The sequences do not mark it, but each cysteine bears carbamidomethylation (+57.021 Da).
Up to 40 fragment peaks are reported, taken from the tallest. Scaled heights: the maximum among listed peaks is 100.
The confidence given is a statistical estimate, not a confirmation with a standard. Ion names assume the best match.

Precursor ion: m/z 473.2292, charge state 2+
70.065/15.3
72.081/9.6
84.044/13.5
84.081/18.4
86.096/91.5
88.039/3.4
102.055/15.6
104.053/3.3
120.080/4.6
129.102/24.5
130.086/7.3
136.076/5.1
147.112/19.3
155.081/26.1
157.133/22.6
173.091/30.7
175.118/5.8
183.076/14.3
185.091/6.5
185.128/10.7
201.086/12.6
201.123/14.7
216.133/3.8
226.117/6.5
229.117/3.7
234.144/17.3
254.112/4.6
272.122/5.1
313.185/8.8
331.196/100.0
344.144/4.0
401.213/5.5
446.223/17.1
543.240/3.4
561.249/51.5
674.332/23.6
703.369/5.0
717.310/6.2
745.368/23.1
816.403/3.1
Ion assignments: 147.112 [y1]; 234.144 [y2]; 331.196 [y3]; 446.223 [y4]; 561.249 [y5]; 674.332 [y6]; 745.368 [y7]; 816.403 [y8]; 201.086 [b2]; 272.122 [b3]; 129.102 [y1-H2O]; 130.086 [y1-NH3]; 216.133 [y2-H2O]; 313.185 [y3-H2O]; 543.240 [y5-H2O]; 183.076 [b2-H2O]; 254.112 [b3-H2O]; 102.055 [a1]; 173.091 [a2]; 157.133 [int(AL-CO)]; 185.091 [int(PS)]; 185.128 [int(AL)]; 201.123 [int(LD-CO)]; 229.117 [int(LD)]; 344.144 [int(LDD)]; 70.065 [immonium P]; 84.044 [immonium E-H2O]; 84.081 [immonium K-NH3]; 86.096 [immonium L/I]; 88.039 [immonium D]
Peptide: EAALDDPSK (0.99)
Formula: C39H64N10O17 | Explained intensity: 88% | Bonds covered: 8 of 8 | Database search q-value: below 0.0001

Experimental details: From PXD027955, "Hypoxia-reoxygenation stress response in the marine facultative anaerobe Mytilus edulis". organism=Mytilus edulis. Sample details: material: digestive gland mitochondria; extract: phosphoprotein enrichment; treatment: normoxic control. Proteolysis: trypsin. MS used: Q Exactive.